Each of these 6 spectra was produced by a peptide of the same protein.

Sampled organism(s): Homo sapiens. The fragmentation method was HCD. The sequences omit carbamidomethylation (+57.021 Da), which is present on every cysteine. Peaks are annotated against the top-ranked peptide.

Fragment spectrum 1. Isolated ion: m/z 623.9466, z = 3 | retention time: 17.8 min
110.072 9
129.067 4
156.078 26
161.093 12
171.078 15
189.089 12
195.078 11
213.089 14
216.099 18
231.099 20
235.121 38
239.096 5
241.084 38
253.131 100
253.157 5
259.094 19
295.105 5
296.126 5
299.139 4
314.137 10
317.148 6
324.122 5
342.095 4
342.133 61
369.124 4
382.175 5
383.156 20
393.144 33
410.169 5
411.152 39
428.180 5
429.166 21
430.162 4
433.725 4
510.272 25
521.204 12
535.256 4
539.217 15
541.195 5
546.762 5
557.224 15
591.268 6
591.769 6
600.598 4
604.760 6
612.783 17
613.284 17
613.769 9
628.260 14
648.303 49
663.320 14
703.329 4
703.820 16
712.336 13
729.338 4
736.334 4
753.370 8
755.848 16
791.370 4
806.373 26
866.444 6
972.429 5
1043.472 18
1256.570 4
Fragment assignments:
110.072,immonium H
156.078,y1+
161.093,int. TS-CO
171.078,int. TS-H2O
189.089,int. TS
216.099,int. SQ
231.099,a2+
235.121,y2-H2O+
241.084,b2-H2O+
253.131,y2+
259.094,b2+
299.139,int. TSQ-H2O
317.148,int. TSQ
342.133,b3-H2O+
382.175,y3+
429.166,b4-H2O+
430.162,int. ADQD
433.725,y7++
510.272,y4+
557.224,b5-H2O+
612.783,y10++
613.284,y10++ iso1
628.260,b6-H2O+
648.303,y11++
703.329,y12-H2O++
703.820,y12-NH3++
712.336,y12++
736.334,y6-NH3+
755.848,y13++
806.373,y14++
866.444,y7+
Candidate sequences: {"EETSQADQDIQDKEPH": 0.99}

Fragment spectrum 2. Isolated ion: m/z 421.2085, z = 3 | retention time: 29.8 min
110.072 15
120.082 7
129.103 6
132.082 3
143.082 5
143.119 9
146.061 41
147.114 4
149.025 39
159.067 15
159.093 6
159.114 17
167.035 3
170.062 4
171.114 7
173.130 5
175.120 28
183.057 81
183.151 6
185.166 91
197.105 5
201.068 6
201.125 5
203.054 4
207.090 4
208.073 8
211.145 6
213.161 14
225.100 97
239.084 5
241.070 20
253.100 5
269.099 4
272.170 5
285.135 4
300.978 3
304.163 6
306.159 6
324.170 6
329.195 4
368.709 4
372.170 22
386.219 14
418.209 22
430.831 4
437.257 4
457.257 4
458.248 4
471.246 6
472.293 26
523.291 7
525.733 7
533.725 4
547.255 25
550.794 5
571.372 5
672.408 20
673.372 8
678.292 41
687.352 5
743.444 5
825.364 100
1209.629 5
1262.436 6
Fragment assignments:
110.072,immonium H
120.082,immonium F
175.120,y1+
185.166,a2+
213.161,b2+
304.163,y2+
306.159,int. VSH-H2O
324.170,int. VSH
372.170,int. SHF
418.209,y3+
437.257,b4+
547.255,y4+
678.292,y5+
825.364,y6+
Candidate sequences: {"LVSHFMENER": 0.99}

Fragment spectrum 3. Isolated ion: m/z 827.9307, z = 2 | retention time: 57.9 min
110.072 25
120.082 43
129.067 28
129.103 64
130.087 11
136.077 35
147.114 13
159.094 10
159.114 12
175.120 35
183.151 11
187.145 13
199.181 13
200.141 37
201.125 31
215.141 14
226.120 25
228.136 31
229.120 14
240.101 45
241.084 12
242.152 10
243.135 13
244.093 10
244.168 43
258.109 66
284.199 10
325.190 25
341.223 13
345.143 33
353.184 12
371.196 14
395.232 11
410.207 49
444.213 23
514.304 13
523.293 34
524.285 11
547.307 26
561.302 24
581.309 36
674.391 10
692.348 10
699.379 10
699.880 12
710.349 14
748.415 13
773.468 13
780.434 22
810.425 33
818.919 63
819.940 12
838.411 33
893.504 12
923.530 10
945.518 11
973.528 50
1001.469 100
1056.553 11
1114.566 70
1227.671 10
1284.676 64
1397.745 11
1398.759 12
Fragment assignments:
129.103,y1-H2O+
130.087,y1-NH3+
136.077,immonium Y
147.114,y1+
240.101,b2-H2O+
241.084,b2-NH3+
242.152,int. QI
258.109,b2+
284.199,int. IGL
353.184,b3-H2O+
371.196,b3+
410.207,b4-H2O+
523.293,b5-H2O+
524.285,b5-NH3+
581.309,y4+
692.348,y5-H2O+
699.379,y11++
699.880,y11++ iso1
710.349,y5+
818.919,p-H2O++
838.411,y6+
945.518,b8+
1001.469,y7+
1056.553,b9-H2O+
1114.566,y8+
1284.676,y10+
1397.745,y11+
1398.759,y11+ iso1
Candidate sequences: {"EQIGLLYQEYRDK": 0.99}

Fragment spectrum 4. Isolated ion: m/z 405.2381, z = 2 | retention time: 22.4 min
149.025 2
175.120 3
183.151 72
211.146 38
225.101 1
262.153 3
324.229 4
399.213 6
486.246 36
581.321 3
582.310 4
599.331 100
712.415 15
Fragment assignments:
175.120,y1+
183.151,a2+
211.146,b2+
225.101,int. SH
262.153,y2+
324.229,b3+
399.213,y3+
486.246,y4+
581.321,y5-H2O+
582.310,y5-NH3+
599.331,y5+
712.415,y6+
Candidate sequences: {"PIISHSR": 0.99}

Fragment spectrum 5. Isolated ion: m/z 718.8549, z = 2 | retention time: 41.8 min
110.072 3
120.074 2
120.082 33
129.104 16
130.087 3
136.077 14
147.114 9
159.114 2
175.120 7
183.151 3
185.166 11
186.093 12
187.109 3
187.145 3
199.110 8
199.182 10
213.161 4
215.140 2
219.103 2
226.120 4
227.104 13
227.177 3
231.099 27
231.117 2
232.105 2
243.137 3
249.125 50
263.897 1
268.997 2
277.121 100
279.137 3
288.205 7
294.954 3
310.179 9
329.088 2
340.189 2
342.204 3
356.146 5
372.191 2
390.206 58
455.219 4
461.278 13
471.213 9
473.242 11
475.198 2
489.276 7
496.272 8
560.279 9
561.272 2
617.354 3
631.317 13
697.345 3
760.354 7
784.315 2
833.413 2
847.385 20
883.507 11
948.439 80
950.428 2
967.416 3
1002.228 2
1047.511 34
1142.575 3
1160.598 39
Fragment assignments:
120.082,immonium F
129.104,y1-H2O+
130.087,y1-NH3+
136.077,immonium Y
147.114,y1+
185.166,int. LV-CO
213.161,int. LV
215.140,int. EL-CO
243.137,int. EL
249.125,a2+
277.121,b2+
310.179,y2+
342.204,int. ELV
372.191,b3-H2O+
390.206,b3+
461.278,a4+
473.242,y3+
489.276,b4+
560.279,y4+
631.317,y5+
760.354,y6+
847.385,y7+
948.439,y8+
1047.511,y9+
1142.575,y10-H2O+
1160.598,y10+
Candidate sequences: {"FELVTSEASYYK": 0.99}

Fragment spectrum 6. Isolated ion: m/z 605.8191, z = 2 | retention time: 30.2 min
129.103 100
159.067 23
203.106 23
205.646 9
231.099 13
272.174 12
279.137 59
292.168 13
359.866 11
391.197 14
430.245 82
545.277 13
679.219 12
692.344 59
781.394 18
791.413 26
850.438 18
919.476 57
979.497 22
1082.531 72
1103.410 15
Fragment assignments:
272.174,y2+
292.168,b2+
391.197,b6++
430.245,y4+
545.277,y5+
692.344,y6+
781.394,b6+
791.413,y7+
919.476,y8+
1082.531,y9+
Candidate sequences: {"KYQVFDSAPR": 0.99}

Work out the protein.
Ephexin-1 (NGEF, Q8N5V2).

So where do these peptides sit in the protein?
EETSQADQDIQDKEPH (39-54), EQIGLLYQEYRDK (173-185), FELVTSEASYYK (279-290), LVSHFMENER (295-304), PIISHSR (482-488), KYQVFDSAPR (536-545).

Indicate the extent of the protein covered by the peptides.
68 of its 710 residues (10%).